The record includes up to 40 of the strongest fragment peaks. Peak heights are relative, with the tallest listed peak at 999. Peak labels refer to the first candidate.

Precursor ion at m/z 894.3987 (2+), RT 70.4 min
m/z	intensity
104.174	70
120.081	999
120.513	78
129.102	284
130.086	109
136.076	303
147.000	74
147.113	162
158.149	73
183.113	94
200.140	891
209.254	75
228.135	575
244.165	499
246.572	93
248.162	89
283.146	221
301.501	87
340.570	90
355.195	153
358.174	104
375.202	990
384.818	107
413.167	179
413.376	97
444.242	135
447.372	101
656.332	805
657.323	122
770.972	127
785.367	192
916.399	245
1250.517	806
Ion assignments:
- 120.081: immonium F
- 129.102: y1-18
- 130.086: y1-17
- 136.076: immonium Y
- 147.113: y1
- 200.140: a2
- 228.135: b2
- 244.165: y2
- 355.195: y3-18
- 358.174: b3-17
- 375.202: b3
- 413.167: EPDA internal
- 444.242: y4
- 656.332: y6
- 785.367: y7
- 916.399: y8
- 1250.517: y11
Possible peptides:
#1 NLFYGNYMEPDAEPK - confident, 99%
Chemical formula: C81H114N18O26S | Calculated mass: 1786.7872 Da | Mass error: -2.5 ppm | Backbone bonds with an ion: 9 of 14 | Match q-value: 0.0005 | From protein: Dynein, axonemal, heavy chain 3, isoform D (Dnah3, Q9VZ77) | Species: Drosophila melanogaster | Observed mass: 1786.783 Da

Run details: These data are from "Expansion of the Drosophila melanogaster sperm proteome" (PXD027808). Sample: Drosophila melanogaster. Sample details: strain: w1118; material: sperm from seminal vesicles; time: 7 days old; medium: cornmeal medium. The digesting enzyme was trypsin. Run on Q Exactive.